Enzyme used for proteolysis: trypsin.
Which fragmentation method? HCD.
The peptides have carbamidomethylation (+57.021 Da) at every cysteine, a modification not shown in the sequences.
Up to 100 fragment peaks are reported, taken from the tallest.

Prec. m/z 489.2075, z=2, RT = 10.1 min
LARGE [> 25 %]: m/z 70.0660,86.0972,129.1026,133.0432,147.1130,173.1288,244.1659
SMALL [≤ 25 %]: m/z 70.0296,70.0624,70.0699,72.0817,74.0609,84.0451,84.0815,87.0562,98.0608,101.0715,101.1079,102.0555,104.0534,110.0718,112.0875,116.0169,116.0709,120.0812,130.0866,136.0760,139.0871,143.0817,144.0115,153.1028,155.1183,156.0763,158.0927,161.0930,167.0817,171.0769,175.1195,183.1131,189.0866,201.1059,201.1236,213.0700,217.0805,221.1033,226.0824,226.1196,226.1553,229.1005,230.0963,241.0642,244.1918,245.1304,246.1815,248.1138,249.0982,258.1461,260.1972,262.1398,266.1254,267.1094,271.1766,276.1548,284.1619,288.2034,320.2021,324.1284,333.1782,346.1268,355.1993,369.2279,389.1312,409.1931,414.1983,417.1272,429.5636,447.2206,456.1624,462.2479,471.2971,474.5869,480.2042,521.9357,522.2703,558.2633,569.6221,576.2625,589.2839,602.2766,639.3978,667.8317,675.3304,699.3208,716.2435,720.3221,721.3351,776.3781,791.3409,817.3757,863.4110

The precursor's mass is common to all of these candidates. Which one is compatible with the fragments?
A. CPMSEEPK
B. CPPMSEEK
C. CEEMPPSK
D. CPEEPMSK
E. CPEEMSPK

CPMSEEPK, option A.

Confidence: 99%
Fragment assignments: 70.0660 (P immonium) | 84.0451 (E-H2O immonium) | 84.0815 (K-NH3 immonium) | 101.1079 (K immonium) | 102.0555 (E immonium) | 104.0534 (M immonium) | 129.1026 (y1-H2O) | 130.0866 (y1-NH3) | 133.0432 (a1) | 147.1130 (y1) | 226.1553 (y2-H2O) | 230.0963 (a2) | 244.1659 (y2) | 346.1268 (internal SEE) | 355.1993 (y3-H2O) | 389.1312 (b3) | 409.1931 (y7++) | 480.2042 (p-H2O++) | 589.2839 (y5) | 716.2435 (b6-H2O) | 720.3221 (y6) | 817.3757 (y7)